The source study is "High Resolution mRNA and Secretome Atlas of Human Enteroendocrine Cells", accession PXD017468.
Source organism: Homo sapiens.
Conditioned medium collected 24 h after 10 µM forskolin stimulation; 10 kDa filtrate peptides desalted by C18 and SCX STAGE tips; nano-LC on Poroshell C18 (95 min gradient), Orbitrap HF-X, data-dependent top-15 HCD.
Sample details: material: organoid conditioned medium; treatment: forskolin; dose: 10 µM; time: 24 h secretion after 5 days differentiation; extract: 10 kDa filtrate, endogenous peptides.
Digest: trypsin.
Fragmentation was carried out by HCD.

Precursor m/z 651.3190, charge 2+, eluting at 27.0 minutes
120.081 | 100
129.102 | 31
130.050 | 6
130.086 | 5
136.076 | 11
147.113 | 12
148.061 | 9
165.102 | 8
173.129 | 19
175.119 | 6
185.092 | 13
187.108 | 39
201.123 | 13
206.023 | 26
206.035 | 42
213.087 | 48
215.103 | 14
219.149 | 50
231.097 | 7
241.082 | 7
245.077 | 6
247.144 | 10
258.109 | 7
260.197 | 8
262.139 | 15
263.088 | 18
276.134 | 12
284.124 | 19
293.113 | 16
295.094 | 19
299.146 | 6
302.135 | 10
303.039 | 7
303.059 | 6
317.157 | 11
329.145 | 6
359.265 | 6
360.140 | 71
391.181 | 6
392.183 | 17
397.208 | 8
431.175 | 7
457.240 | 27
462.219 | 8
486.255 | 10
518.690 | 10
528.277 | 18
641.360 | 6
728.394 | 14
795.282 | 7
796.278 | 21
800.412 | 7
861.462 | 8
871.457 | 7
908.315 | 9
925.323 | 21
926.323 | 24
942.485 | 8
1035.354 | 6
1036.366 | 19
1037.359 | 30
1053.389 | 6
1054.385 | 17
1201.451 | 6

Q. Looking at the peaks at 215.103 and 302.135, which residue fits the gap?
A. The distance between the peaks is 87.032, which fits the residue mass of serine (S), 87.032.

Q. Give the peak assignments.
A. 148.061 -> y1 +E, 263.088 -> y2 +D, 360.140 -> y3 +P, 431.175 -> y4 +A, 215.103 -> b2 +DV, 302.135 -> b3 +S, 486.255 -> b5 +LA, 800.412 -> b8 +KAD, 871.457 -> b9 +A, 942.485 -> b10 +A, 130.050 -> y1-H2O, 245.077 -> y2-H2O, 284.124 -> b3-H2O, 397.208 -> b4-H2O, 187.108 -> a2, 258.109 -> int. ADA, 329.145 -> int. ADAA

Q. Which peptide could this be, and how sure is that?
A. DVSLAKADAAPDE (near certain, 99%)